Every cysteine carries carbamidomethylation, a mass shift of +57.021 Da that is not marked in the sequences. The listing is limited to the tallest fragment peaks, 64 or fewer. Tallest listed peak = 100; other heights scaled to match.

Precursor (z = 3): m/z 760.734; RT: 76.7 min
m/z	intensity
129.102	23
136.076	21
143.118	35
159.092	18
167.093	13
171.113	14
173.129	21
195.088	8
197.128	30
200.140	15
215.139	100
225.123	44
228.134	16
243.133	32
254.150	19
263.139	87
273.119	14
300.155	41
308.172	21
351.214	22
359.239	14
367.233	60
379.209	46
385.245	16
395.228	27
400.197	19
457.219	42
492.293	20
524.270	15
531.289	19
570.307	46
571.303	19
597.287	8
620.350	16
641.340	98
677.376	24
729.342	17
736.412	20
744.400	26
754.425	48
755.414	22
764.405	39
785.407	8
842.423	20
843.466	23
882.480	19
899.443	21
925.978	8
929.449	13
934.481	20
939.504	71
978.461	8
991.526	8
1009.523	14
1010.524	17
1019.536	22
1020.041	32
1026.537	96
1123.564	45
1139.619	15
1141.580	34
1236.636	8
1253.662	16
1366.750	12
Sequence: ELGIEEDKLNISGGAIALGHPF 99%
Chemical formula: C102H162N26O33; Theoretical neutral mass: 2279.1798 Da; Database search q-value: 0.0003
Peak assignments: 263.139: y2 +PF, 400.197: y3 +H, 457.219: y4 +G, 570.307: y5 +L, 641.340: y6 +A, 754.425: y7 +I, 882.480: y9 +GA, 939.504: y10 +G, 1026.537: y11 +S, 1139.619: y12 +I, 1253.662: y13 +N, 1366.750: y14 +L, 934.481: y18 2+, 1019.536: y20 2+ +GI, 243.133: b2 +EL, 300.155: b3 +G, 1141.580: b10, 1009.523: b20 2+, 1010.524: y20-H2O 2+, 225.123: b2-H2O, 395.228: b4-H2O, 524.270: b5-H2O, 1123.564: b10-H2O, 1236.636: b11-H2O, 215.139: a2, 143.118: internal LG-CO, 167.093: internal GH-CO, 171.113: internal LG, 195.088: internal GH, 200.140: internal LN-CO, 228.134: internal LN, 273.119: internal SGGA, 308.172: internal LGH, 379.209: internal ALGH, 1020.041: y20 2+ isotope

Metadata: The proteins had been digested by trypsin. Setup: Q Exactive, HCD.